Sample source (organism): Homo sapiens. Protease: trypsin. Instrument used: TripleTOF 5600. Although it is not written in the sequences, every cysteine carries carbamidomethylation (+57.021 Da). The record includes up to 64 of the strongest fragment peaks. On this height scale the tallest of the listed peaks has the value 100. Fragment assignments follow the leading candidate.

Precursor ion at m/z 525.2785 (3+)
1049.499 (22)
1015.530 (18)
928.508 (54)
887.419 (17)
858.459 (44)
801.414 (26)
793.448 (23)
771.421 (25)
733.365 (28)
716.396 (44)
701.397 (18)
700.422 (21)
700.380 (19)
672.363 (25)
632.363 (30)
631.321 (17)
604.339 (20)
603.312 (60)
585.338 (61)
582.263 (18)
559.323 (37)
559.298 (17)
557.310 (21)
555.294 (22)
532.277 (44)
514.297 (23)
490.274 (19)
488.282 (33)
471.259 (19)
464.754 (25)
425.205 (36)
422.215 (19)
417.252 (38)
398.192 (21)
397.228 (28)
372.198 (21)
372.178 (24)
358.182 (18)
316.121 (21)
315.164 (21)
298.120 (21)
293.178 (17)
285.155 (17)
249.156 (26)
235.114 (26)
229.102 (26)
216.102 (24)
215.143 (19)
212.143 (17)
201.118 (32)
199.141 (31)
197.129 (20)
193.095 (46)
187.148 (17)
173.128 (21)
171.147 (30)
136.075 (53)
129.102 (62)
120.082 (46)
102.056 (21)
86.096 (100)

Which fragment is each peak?
y3 +ELR = 417.252; y4 +D = 532.277; y5 +A = 603.312; y6 +L = 716.396; b4 = 285.155; b5 +H = 422.215; b7 +PL = 632.363; b9 +PE = 858.459; b14++ = 700.380; imm(L/I) = 86.096; imm(E) = 102.056

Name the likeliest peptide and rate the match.
GGLGHPLPELADELR 0.99